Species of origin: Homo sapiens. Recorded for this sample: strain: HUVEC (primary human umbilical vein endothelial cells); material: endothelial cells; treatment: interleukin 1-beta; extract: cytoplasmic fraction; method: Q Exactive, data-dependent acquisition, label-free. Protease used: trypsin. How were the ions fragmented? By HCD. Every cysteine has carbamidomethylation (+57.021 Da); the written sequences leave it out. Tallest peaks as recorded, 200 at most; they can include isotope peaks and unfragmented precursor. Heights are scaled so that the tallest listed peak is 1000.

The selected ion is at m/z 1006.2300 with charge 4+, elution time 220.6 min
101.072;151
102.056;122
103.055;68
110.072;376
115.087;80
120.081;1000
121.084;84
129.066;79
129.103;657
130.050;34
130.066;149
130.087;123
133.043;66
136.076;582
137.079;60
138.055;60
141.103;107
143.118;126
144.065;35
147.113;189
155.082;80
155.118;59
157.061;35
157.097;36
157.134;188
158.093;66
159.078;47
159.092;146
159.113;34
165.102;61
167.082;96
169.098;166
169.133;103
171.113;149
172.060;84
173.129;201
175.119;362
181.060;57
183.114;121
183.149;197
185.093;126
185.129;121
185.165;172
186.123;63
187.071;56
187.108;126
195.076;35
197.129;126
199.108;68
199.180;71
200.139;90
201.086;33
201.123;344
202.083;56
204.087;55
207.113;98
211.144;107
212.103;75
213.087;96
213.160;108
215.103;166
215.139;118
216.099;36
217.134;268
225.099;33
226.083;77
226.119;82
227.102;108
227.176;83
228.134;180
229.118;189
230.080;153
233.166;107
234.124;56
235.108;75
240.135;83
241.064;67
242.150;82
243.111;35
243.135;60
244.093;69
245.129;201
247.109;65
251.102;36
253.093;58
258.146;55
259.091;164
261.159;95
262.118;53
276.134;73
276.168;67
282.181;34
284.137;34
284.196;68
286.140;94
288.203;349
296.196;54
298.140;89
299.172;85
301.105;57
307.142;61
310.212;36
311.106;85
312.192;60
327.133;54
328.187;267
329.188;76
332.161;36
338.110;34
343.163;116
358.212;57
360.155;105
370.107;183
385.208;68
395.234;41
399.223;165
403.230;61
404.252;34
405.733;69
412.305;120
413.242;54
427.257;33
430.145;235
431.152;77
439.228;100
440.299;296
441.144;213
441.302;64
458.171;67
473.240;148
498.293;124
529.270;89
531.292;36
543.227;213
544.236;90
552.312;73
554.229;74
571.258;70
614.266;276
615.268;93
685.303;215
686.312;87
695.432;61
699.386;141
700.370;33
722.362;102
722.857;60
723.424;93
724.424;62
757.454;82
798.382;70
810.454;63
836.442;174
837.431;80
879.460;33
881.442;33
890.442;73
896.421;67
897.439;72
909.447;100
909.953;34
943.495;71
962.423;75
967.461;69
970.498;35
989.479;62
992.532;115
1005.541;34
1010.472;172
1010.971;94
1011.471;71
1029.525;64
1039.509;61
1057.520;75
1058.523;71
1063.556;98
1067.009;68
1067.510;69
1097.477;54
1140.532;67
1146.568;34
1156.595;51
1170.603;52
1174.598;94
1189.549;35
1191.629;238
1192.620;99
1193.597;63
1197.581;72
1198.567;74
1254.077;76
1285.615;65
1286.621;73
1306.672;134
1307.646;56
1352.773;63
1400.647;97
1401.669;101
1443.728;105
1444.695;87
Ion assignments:
- y1 +R, 175.12
- y2 +T, 276.17
- y3 +Y, 439.23
- y4 +I, 552.31
- y5 +F, 699.39
- y6 +H, 836.44
- y8 +GV, 992.53
- y9 +A, 1063.56
- y11 +GA, 1191.63
- y12 +D, 1306.67
- y13 +H, 1443.73
- y13(2+), 722.36
- y16(2+) +CTI, 909.45
- y18(2+) +SD, 1010.47
- y19(2+) +L, 1067.01
- y20(2+) +F, 1140.53
- b4, 440.30
- b6 +PW, 723.42
- b7 +S, 810.45
- b7(2+), 405.73
- b8 +C, 970.50
- b9 +S, 1057.52
- b9(2+), 529.27
- b10 +V, 1156.60
- b11 +E, 1285.62
- b12 +D, 1400.65
- y1-NH3, 158.09
- y11-NH3, 1174.60
- y21-NH3(2+), 1189.55
- b9-H2O, 1039.51
- a4, 412.31
- a6, 695.43
- a9, 1029.53
- internal-AGV, 228.13
- internal-DGA, 244.09
- internal-AAGV, 299.17
- internal-DVQ, 343.16
- immonium Q, 101.07
- immonium E, 102.06
- immonium H, 110.07
- immonium F, 120.08
- immonium C(cam), 133.04
- immonium Y, 136.08
- immonium W, 159.09
- immonium F iso1, 121.08
- immonium Y iso1, 137.08
- b4 iso1, 441.30
- y13(2+) iso1, 722.86
- b6 iso1, 724.42
- y16(2+) iso1, 909.95
- y18(2+) iso1, 1010.97
- y18(2+) iso2, 1011.47
- b9 iso1, 1058.52
- y19(2+) iso1, 1067.51
- b11 iso1, 1286.62
Ranking:
* LRGLPWSCSVEDVQN[Deamidated]FLSDCTIHDGAAGVHFIYTR, probability 0.55
* LRGLPWSCSVEDVQ[Deamidated]NFLSDCTIHDGAAGVHFIYTR, probability 0.30
* LRGLPWSCSVEDVQNFLSDCTIHDGAAGVHFIYTR via the M+1 peak, probability 0.05
From protein: Heterogeneous nuclear ribonucleoprotein F (HNRNPF, P52597)
Location: 15-49